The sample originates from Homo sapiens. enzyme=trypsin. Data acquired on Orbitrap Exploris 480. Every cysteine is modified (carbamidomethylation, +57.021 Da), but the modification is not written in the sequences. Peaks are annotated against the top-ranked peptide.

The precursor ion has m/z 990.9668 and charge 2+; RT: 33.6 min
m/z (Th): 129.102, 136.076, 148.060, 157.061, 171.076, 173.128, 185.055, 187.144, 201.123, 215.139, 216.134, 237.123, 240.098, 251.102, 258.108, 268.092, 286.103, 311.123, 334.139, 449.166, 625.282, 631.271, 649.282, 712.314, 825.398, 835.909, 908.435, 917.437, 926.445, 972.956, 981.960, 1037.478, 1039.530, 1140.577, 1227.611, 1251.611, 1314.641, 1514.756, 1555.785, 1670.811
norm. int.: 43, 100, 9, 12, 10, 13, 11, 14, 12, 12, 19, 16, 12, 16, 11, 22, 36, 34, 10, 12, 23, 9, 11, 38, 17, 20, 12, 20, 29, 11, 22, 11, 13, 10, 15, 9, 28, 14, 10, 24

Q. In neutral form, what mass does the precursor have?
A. Multiplying (m/z − 1.00728) by 2 gives a neutral mass of 1979.919 Da.

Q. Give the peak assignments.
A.
- 148.060: y(1)
- 311.123: y(2)
- 625.282: y(5)
- 712.314: y(6)
- 825.398: y(7)
- 926.445: y(8)
- 1039.530: y(9)
- 1140.577: y(10)
- 1227.611: y(11)
- 1314.641: y(12)
- 1514.756: y(14)
- 1555.785: b(15)
- 1670.811: b(16)
- 835.909: b(16)²⁺
- 917.437: b(17)²⁺
- 908.435: y(8)-H2O
- 185.055: b(2)-H2O
- 286.103: b(3)-H2O
- 449.166: b(4)-H2O
- 649.282: b(6)-H2O
- 1037.478: b(10)-H2O
- 1251.611: b(12)-H2O
- 981.960: precursor-H2O²⁺
- 173.128: int(SL-CO)
- 187.144: int(TL-CO)
- 201.123: int(SL)
- 215.139: int(TL)
- 216.134: int(SK)
- 251.102: int(YS)
- 136.076: imm Y

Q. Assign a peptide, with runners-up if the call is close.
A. DSTYSLSSTLTLSKADYE
Match probability: 99%

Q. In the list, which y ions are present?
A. y1, y2, y5, y6, y7, y8, y9, y10, y11, y12 and y14.

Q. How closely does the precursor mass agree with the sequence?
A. That is an error of -1.1 ppm, since the calculated m/z is 990.9678.

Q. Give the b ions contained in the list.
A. b15, b16 and b17.

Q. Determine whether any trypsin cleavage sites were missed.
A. 1, C-terminal to K14.